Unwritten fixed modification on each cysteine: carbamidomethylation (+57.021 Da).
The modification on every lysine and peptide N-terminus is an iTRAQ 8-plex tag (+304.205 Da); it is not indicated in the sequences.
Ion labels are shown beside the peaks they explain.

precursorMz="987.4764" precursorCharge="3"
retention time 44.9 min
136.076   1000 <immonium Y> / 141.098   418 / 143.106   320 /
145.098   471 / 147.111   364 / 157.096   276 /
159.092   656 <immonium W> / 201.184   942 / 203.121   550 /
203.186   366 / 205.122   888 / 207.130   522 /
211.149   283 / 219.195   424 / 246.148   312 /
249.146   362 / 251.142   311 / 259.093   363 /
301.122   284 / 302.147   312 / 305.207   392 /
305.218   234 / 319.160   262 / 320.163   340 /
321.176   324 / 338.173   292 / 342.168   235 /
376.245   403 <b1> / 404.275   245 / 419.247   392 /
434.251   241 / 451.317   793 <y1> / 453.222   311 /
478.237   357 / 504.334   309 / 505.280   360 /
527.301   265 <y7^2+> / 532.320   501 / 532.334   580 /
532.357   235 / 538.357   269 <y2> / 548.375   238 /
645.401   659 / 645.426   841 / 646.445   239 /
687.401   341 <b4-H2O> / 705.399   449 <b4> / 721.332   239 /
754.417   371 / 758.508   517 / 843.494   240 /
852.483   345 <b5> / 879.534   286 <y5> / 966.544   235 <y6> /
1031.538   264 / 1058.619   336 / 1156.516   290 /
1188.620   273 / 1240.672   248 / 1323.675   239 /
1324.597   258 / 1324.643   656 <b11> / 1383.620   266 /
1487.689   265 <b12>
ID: AETVFEGDGGGYYAWSSPMLSK (90%)
Modifications: only the fixed ones | Formula: C120[13C]14H198N30[15N]2O41S | Calculated monoisotopic mass: 2959.4523 Da | Error: -15.2 ppm | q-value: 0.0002 | Protein: Cupin type-1 domain-containing protein (Ahy_A03g010686, A0A445DN63) | Location: 69-90 | Stretches of unproven order: E2-V4, E6-G11, Y13-W15, P18-L20

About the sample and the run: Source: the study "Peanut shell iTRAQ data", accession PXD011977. organism=Arachis hypogaea. Sample conditions: run type: fraction series; material: shell; extract: high-pH reversed-phase peptide fraction; itraq channels: mixed treatment conditions. Proteolysis: trypsin. Note that the instrument was TripleTOF 5600.